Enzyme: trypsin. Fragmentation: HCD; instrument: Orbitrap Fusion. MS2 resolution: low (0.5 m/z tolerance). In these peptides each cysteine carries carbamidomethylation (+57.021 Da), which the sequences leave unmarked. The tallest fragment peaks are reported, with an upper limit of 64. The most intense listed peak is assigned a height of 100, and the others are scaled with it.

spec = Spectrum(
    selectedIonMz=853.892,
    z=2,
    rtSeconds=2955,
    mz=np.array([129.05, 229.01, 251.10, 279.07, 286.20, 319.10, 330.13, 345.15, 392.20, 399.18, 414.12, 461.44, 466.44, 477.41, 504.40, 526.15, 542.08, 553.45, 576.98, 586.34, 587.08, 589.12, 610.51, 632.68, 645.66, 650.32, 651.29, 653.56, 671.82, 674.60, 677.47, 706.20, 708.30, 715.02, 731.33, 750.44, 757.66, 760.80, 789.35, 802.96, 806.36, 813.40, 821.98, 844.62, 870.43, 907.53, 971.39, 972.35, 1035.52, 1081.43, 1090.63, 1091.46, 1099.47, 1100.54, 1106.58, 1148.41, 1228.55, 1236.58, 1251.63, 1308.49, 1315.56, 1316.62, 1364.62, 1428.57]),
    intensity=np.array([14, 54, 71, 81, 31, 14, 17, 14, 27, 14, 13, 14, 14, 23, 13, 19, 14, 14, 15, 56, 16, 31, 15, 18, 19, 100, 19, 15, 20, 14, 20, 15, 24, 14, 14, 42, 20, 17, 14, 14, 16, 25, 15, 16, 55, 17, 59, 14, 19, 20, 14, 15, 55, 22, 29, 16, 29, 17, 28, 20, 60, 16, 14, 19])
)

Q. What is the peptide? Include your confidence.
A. {"MFISEGATGYPSM(ox)TAK": "99%"}

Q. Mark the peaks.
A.
y3	319.10
y6	650.32
y7	813.40
y8	870.43
y9	971.39
y11	1099.47
y12	1228.55
y13	1315.56
y14	1428.57
y14(2+)	715.02
b2	279.07
b3	392.20
y1-H2O	129.05
a2	251.10
a7	708.30
y6 isotope	651.29
y9 isotope	972.35
y11 isotope	1100.54
y13 isotope	1316.62

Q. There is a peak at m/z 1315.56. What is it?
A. The ion observed at m/z 1315.56 is y13. It represents the last 13 residues (SEGATGYPSMTAK), charge 1+.